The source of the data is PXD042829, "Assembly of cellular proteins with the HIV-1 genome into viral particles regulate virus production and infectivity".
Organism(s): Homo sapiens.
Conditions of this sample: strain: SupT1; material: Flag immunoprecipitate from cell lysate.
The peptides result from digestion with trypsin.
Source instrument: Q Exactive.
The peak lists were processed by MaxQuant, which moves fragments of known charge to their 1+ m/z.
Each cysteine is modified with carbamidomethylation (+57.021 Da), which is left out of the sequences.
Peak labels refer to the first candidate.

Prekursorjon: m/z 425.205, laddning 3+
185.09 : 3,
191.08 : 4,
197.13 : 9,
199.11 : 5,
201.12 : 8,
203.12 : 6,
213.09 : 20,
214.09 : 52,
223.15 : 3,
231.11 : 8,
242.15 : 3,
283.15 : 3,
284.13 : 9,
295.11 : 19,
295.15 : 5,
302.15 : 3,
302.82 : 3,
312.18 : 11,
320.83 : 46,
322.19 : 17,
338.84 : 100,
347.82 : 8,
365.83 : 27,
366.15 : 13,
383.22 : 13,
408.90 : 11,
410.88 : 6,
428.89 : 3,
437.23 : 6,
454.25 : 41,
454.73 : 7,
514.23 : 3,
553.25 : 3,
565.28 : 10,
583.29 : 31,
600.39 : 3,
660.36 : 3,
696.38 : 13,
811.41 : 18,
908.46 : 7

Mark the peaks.
b2-CH4SO (231.11) | y5-H2O++ (283.15) | internal APD (284.13) | b2 (295.11) | y2-NH3 (295.15) | b3-CH4SO (302.15) | y2 (312.18) | b3 (366.15) | y3 (383.22) | y4-NH3 (437.23) | y4 (454.25) | y8++ (454.73) | b5-CH4SO (514.23) | y5-H2O (565.28) | y5 (583.29) | y6 (696.38) | y7 (811.41) | y8 (908.46)

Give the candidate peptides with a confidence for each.
1) FM(+15.99)APDIEAAHR | 99%

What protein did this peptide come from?
Histidine ammonia-lyase (HAL, P42357), residues 595 to 605.

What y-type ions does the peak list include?
y2, y3, y4, y5, y6, y7 and y8.

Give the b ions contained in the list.
b2 and b3.